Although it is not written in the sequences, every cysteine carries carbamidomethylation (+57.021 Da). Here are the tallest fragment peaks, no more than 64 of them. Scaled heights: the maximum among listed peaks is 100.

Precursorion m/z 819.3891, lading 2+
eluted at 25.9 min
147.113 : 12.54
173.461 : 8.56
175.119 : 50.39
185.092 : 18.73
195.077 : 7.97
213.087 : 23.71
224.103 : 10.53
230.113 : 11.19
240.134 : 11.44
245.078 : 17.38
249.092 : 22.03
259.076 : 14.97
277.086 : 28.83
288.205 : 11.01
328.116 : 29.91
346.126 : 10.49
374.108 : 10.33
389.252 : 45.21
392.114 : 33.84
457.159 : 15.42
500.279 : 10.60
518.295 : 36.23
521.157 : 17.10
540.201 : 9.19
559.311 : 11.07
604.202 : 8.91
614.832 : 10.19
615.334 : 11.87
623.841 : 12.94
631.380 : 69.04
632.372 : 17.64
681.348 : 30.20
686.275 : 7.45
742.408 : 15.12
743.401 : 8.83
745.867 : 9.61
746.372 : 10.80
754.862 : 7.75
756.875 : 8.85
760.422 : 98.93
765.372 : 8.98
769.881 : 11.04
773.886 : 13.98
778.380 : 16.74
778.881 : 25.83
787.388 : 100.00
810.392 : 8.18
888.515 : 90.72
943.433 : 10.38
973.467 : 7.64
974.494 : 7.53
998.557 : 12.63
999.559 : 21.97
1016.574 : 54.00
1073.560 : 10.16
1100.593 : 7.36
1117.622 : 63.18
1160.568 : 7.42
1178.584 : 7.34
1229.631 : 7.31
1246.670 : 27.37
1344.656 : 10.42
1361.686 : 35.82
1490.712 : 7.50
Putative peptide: M(+15.99)EDETQKELETLR
Reliability: firm
Other candidates: none
Elemental formula: C66H112N18O28S; Mass error: +1.4 ppm; Protein: Phosphatidylinositol transfer protein beta isoform (Pitpnb, Q8JZZ5); Position in protein: 246-258; Residues whose order the peaks leave open: none
Matched peaks:
147.113 : 12.54 unknown
173.461 : 8.56 unknown
175.119 : 50.39 y1
185.092 : 18.73 unknown
195.077 : 7.97 unknown
213.087 : 23.71 b2-CH4SO
224.103 : 10.53 unknown
230.113 : 11.19 internal-TQ
240.134 : 11.44 unknown
245.078 : 17.38 internal-ED
249.092 : 22.03 a2
259.076 : 14.97 b2-H2O
277.086 : 28.83 b2
288.205 : 11.01 y2
328.116 : 29.91 b3-CH4SO
346.126 : 10.49 internal-DET
374.108 : 10.33 b3-H2O
389.252 : 45.21 y3
392.114 : 33.84 b3
457.159 : 15.42 b4-CH4SO
500.279 : 10.60 y4-H2O
518.295 : 36.23 y4
521.157 : 17.10 b4
540.201 : 9.19 unknown
559.311 : 11.07 y9++
604.202 : 8.91 b5-H2O
614.832 : 10.19 y10-H2O++
615.334 : 11.87 y10-NH3++
623.841 : 12.94 y10++
631.380 : 69.04 y5
632.372 : 17.64 unknown
681.348 : 30.20 y11++
686.275 : 7.45 unknown
742.408 : 15.12 y6-H2O
743.401 : 8.83 y6-NH3
745.867 : 9.61 y12++
746.372 : 10.80 y12++ isotope
754.862 : 7.75 unknown
756.875 : 8.85 unknown
760.422 : 98.93 y6
765.372 : 8.98 unknown
769.881 : 11.04 unknown
773.886 : 13.98 unknown
778.380 : 16.74 unknown
778.881 : 25.83 unknown
787.388 : 100.00 precursor-CH4SO++
810.392 : 8.18 precursor-H2O++
888.515 : 90.72 y7
943.433 : 10.38 unknown
973.467 : 7.64 unknown
974.494 : 7.53 unknown
998.557 : 12.63 y8-H2O
999.559 : 21.97 y8-NH3
1016.574 : 54.00 y8
1073.560 : 10.16 unknown
1100.593 : 7.36 y9-NH3
1117.622 : 63.18 y9
1160.568 : 7.42 unknown
1178.584 : 7.34 unknown
1229.631 : 7.31 y10-NH3
1246.670 : 27.37 y10
1344.656 : 10.42 y11-NH3
1361.686 : 35.82 y11
1490.712 : 7.50 unknown

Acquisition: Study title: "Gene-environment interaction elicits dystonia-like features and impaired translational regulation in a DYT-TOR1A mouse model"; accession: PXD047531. The sample originates from Mus musculus. Experimental condition: material: cerebral cortex; treatment: naive (no nerve injury); fraction: 5. The enzyme used for digestion was trypsin. Fragmentation: HCD; instrument: Orbitrap Fusion.